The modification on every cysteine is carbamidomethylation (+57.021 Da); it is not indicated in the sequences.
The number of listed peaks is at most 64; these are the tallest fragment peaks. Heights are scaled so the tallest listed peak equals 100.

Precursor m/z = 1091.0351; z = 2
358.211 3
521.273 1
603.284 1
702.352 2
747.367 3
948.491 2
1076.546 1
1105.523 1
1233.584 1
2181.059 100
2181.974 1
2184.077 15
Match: MKLDDVFVQADTAPEYPGGK
ID confidence: 0.90
Modifications: none
Chemical formula: C97H149N23O32S
Calculated monoisotopic mass: 2180.0460 Da
Precursor error: +4.4 ppm
Intensity explained: 88%
Taxon: Chryseobacterium nematophagum
Residues the ladder does not order: M1-D5, F7-V8, A10-A13, P14-E15, P17-K20
Identified fragments:
358.21  y4
521.27  y5
603.28  b5
702.35  b6
747.37  y7
948.49  b8
1076.55  b9
1105.52  y11
1233.58  y12
2181.06  precursor

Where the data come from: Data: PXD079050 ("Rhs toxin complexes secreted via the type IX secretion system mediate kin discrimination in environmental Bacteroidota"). Sample from Chryseobacterium nematophagum. Sample details: material: culture supernatant (secreted proteins); time: overnight culture; extract: TCA precipitation. The proteins were cleaved with trypsin. Data acquired on timsTOF HT.